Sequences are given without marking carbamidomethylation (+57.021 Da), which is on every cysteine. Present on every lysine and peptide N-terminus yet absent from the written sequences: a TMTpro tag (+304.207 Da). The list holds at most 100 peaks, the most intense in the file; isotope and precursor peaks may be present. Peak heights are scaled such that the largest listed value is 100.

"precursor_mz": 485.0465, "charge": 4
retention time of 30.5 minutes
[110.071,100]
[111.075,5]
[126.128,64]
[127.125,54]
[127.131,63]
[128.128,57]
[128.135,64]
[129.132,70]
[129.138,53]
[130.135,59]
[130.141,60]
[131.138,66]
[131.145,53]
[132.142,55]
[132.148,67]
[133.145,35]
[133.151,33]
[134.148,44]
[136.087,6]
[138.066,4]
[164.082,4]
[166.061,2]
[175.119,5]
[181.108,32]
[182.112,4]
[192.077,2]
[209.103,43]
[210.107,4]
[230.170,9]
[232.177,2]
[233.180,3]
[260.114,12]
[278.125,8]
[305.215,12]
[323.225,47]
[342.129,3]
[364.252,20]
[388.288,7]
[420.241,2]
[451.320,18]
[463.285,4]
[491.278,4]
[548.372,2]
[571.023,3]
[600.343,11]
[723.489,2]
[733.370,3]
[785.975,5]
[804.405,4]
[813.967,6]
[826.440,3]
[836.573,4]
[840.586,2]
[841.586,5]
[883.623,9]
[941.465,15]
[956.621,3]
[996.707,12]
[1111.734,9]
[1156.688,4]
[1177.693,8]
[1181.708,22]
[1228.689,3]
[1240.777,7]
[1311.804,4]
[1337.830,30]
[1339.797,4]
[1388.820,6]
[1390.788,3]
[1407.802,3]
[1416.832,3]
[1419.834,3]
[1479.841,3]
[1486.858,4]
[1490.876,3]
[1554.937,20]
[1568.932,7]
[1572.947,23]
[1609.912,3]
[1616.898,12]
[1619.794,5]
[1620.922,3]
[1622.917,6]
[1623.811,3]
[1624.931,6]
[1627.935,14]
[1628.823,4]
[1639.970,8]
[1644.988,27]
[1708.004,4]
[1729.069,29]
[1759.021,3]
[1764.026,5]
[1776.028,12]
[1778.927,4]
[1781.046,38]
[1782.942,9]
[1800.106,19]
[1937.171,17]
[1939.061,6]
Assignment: HASPEDIKK (99%)
Elemental formula: C68[13C]21H148N16[15N]6O24
Calculated mass: 1936.1563 Da
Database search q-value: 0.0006
What each peak is:
110.071: immonium H
111.075: immonium H iso1
126.128: tag reporter
127.125: tag reporter
127.131: tag reporter
128.128: tag reporter
128.135: tag reporter
129.132: tag reporter
129.138: tag reporter
130.135: tag reporter
130.141: tag reporter
131.138: tag reporter
131.145: tag reporter
132.142: tag reporter
132.148: tag reporter
133.145: tag reporter
133.151: tag reporter
134.148: tag reporter
305.215: cleaved tag
342.129: internal PED
451.320: y1
600.343: b3
826.440: b5
883.623: y2
941.465: b6
996.707: y3
1111.734: y4
1240.777: y5
1337.830: y6
1486.858: b8
1937.171: prec

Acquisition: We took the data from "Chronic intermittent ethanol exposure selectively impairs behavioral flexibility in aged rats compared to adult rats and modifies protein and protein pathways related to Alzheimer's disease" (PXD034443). Sample species: Rattus norvegicus. Experimental condition: material: hippocampus; time: young adult (8 weeks old at start); tmt mix: ethanol gavage and water gavage rats; fraction: 4. Proteolysis was carried out with trypsin. Data acquired on Q Exactive HF.